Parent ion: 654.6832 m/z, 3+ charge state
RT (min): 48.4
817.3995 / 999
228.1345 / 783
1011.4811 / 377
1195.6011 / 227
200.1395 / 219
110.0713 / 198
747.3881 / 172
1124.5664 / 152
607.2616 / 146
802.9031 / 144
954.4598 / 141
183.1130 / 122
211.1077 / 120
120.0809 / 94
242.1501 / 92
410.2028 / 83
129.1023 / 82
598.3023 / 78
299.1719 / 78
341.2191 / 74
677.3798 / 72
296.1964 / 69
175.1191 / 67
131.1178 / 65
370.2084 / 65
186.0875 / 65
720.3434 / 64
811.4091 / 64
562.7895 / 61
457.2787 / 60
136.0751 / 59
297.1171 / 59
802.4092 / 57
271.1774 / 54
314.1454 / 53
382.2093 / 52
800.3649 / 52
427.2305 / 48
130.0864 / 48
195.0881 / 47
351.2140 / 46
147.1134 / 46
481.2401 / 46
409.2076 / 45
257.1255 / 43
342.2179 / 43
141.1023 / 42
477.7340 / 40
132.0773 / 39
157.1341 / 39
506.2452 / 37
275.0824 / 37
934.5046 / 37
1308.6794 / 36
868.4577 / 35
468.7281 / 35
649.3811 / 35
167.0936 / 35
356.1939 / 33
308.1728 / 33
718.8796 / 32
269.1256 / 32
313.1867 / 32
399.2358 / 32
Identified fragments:
817.3995: y8
228.1345: b2
1011.4811: y10
1195.6011: y12
200.1395: a2
110.0713: imm H
747.3881: y16²⁺
1124.5664: y11
607.2616: y6
802.9031: y17-NH3²⁺
954.4598: y9
211.1077: b2-NH3
242.1501: internal IQ
598.3023: y12²⁺
299.1719: internal IQG
341.2191: b3
175.1191: y1
186.0875: internal QG
720.3434: y7
811.4091: y17²⁺
562.7895: y11²⁺
802.4092: y17-H2O²⁺
314.1454: internal QGGA
195.0881: internal GH
409.2076: y8²⁺
477.7340: y9²⁺
506.2452: y10²⁺
1308.6794: y13
468.7281: y9-H2O²⁺
167.0936: internal GH-CO
356.1939: internal NIQ
308.1728: internal LGH
718.8796: y15²⁺
313.1867: internal GAIA
Candidates:
1. INIQGGAIALGHPLGASGC(+57.02)R (almost certain)
Mods: carbamidomethylation on C19
Formula: C83H140N28O25S
Calculated monoisotopic mass: 1961.0265 Da
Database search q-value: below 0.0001
Protein: Acetyl-CoA acetyltransferase 2 (ACAT2, G1T671)
Protein's organism: Oryctolagus cuniculus
Precursor neutral mass: 1961.028 Da
Order not fixed by the main ion series: I1-N2, G6-A7, G15-C19

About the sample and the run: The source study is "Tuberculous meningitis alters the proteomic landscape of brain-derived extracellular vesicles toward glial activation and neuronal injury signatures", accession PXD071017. Species: Oryctolagus cuniculus. Sample conditions: material: brain-derived extracellular vesicles. Enzymatic digestion was performed using trypsin. Instrument used: Orbitrap Exploris 240.